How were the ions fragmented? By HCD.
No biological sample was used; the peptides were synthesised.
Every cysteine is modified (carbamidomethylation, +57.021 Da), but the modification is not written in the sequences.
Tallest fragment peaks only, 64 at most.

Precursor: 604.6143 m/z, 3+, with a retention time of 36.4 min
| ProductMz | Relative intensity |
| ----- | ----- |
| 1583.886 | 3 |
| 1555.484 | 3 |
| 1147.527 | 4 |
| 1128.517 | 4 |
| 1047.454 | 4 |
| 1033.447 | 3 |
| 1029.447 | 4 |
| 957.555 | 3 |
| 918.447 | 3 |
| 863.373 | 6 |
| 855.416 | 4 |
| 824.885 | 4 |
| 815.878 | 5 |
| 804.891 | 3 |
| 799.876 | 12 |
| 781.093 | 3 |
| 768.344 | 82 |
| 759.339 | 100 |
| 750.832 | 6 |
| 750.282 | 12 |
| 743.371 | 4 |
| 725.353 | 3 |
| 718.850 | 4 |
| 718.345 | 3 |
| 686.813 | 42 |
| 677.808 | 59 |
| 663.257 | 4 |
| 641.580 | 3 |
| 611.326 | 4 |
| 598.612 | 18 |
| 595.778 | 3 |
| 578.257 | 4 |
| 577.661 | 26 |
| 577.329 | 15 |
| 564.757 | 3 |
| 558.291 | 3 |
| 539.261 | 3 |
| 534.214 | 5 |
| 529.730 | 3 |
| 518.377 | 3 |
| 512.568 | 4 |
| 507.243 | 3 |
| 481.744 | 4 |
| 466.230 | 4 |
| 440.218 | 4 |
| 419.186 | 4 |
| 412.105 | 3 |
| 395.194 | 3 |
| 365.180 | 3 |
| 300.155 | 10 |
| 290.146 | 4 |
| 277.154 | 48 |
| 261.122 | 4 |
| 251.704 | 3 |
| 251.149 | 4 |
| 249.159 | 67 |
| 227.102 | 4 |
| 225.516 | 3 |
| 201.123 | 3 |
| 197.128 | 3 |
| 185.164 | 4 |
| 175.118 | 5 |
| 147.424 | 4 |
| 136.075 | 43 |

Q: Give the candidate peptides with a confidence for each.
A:
* YLYPEVSPLSEDEDR 99%

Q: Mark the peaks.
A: 175.118 (y1 +R), 290.146 (y2 +D), 419.186 (y3 +E), 534.214 (y4 +D), 663.257 (y5 +E), 750.282 (y6 +S), 863.373 (y7 +L), 1047.454 (y9 +SP), 686.813 (y12 2+ +PEV), 768.344 (y13 2+ +Y), 512.568 (y13 3+), 824.885 (y14 2+ +L), 277.154 (b2 +YL), 440.218 (b3 +Y), 1029.447 (y9-H2O), 1128.517 (y10-H2O), 564.757 (y10-H2O 2+), 677.808 (y12-H2O 2+), 759.339 (y13-H2O 2+), 815.878 (y14-H2O 2+), 249.159 (a2), 598.612 (precursor-H2O 3+), 201.123 (LS internal), 227.102 (PE internal), 261.122 (YP internal), 136.075 (Imm-Y)